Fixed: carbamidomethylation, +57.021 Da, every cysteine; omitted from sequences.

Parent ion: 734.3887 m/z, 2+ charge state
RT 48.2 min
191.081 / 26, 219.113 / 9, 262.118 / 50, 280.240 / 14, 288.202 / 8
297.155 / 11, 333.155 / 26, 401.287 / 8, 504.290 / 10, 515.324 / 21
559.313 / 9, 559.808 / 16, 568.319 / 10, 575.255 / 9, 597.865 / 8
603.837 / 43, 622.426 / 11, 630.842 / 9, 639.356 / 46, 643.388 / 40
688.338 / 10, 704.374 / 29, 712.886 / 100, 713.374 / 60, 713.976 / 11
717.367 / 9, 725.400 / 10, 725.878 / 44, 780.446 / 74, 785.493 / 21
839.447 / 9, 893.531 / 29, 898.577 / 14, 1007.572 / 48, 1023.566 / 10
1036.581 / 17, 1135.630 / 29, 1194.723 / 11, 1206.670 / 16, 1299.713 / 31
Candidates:
1) [Carbamyl]-FAAQNLHQNLIR (prob. 90%)
Mods: carbamylation on the N-terminus
Elemental formula: C64H102N22O18
Error: -7.8 ppm
Protein: Integrin-linked kinase-associated serine/threonine phosphatase 2C (ILKAP, Q9H0C8)
Protein positions: 162-173
Organism: Homo sapiens
Neutral mass: 1466.763 Da
Residues the ladder does not order: I11-R12
Peak assignments: y6+ at 780.446, b2+ at 262.118, y8+ at 1007.572, y11++ at 639.356, precursor-NH3++ at 725.878, y10++ at 603.837, y5+ at 643.388, y9+ at 1135.630, y7+ at 893.531, b3+ at 333.155, b1+ at 191.081, y4+ at 515.324, y9-NH3++ at 559.808, y10+ at 1206.670, y9++ at 568.319, y8++ at 504.290, b6+ at 688.338, y11-NH3++ at 630.842, b5+ at 575.255, y2+ at 288.202, y3+ at 401.287

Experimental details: The sample was taken from Homo sapiens. Conditions of this sample: strain: BT-474; material: cultured breast cancer cells; extract: full proteome, hydrophilic strong anion exchange fractionation; fraction: 2. The proteins had been digested by trypsin. Tandem mass spectra were obtained by HCD.